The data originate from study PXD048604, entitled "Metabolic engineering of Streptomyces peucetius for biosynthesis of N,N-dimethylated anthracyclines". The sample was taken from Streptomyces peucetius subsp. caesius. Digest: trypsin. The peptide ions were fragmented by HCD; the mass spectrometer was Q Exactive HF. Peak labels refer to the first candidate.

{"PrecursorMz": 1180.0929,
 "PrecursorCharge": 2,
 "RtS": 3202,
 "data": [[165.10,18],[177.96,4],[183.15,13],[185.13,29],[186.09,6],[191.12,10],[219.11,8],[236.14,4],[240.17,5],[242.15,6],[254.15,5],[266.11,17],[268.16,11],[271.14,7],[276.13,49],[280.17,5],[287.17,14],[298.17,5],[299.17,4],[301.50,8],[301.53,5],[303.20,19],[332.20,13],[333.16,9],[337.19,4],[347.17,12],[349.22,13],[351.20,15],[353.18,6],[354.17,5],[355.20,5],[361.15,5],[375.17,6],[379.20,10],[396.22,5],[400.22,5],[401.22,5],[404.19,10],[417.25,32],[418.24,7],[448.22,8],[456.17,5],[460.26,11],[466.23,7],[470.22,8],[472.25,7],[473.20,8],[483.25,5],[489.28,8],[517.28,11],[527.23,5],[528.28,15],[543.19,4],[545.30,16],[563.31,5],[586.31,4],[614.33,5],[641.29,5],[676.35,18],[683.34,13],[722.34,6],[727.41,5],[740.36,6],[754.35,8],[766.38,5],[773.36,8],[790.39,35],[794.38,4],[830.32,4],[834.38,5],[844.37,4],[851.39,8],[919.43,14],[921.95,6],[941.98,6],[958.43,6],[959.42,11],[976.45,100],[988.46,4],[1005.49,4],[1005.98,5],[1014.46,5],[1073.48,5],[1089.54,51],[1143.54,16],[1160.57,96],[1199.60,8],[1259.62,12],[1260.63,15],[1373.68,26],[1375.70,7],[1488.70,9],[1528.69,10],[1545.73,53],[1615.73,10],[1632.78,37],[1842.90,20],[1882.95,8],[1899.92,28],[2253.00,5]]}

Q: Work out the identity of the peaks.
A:
y3 +GVK	303.20
y4 +N	417.25
y5 +Q	545.30
y6 +M	676.35
y7 +N	790.39
y8 +E	919.43
y9 +G	976.45
y10 +L	1089.54
y11 +A	1160.57
y13 +NV	1373.68
y14 +D	1488.70
y15 +G	1545.73
y16 +S	1632.78
y18 +PL	1842.90
y18++	921.95
y19 +G	1899.92
b2 +IA	185.13
b3 +F	332.20
b4 +Q	460.26
b5 +G	517.28
b6 +P	614.33
b7 +L	727.41
b12	1199.60
y4-NH3	400.22
y5-NH3	528.28
y9-H2O	958.43
y9-NH3	959.42
y11-NH3	1143.54
y15-NH3	1528.69
y16-NH3	1615.73
y20-H2O++	1005.49
y20-NH3++	1005.98
a5	489.28
int. QG	186.09
int. AF-CO	191.12
int. AF	219.11
int. ALG	242.15
int. GPL	268.16
int. NGV	271.14
int. FQ	276.13
int. PLS-H2O	280.17
int. PLS	298.17
int. FQG	333.16
int. AFQ	347.17
int. GPLS	355.20
int. QGPL	396.22
int. AFQG	404.19
int. PLSGD	470.22

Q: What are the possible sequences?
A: IAFQGPLSGDNVALGENMQNGVK
P(correct): 99%

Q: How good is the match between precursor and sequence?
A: Referenced to the computed m/z of 1180.0892, the error is +3.2 ppm.